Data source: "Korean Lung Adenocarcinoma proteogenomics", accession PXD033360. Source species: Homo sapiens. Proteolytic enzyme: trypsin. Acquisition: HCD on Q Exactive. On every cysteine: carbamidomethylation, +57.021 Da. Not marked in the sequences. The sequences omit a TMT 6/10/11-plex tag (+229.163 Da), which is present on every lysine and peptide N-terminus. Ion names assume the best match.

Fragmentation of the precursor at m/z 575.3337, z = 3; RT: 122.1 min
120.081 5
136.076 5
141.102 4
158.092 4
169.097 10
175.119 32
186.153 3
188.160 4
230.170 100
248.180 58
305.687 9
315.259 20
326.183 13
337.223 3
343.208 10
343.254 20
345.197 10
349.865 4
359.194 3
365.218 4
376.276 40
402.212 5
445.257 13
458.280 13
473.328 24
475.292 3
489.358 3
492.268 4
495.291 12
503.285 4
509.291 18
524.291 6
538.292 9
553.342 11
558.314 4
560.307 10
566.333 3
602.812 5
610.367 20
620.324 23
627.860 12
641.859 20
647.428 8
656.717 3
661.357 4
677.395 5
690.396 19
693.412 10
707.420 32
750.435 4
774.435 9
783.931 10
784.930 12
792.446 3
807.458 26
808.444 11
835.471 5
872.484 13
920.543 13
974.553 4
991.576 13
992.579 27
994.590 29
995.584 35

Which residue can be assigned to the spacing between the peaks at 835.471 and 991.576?
The gap is 156.105, which matches arginine (R), residue mass 156.101.

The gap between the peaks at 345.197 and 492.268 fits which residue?
The interval measures 147.071 and matches phenylalanine (F), residue mass 147.068.

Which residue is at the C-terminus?
Arginine, symbol R.

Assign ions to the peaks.
m/z 175.119: y1
m/z 343.208: y3
m/z 610.367: y6
m/z 305.687: y6^2
m/z 707.420: y7
m/z 835.471: y8
m/z 991.576: y9
m/z 690.396: y12^2
m/z 345.197: b1
m/z 492.268: b2
m/z 620.324: b3
m/z 445.257: b5^2
m/z 509.291: b6^2
m/z 641.859: b9^2
m/z 158.092: y1-NH3
m/z 326.183: y3-NH3
m/z 974.553: y9-NH3
m/z 872.484: b5-NH3
m/z 365.218: int(PPAV)
m/z 120.081: F immonium
m/z 230.170: tag ion

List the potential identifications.
DFQLRQPPAVPAR (0.99)

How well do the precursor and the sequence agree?
Calculation gives m/z 575.3317, hence an error of +3.5 ppm.

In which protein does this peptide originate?
Disabled homolog 2 (DAB2, P98082), residues 657 to 669.

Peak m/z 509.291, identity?
m/z 509.291 is b6^2: the first 6 residues (DFQLRQ), charge 2+.

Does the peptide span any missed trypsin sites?
1, C-terminal to R5.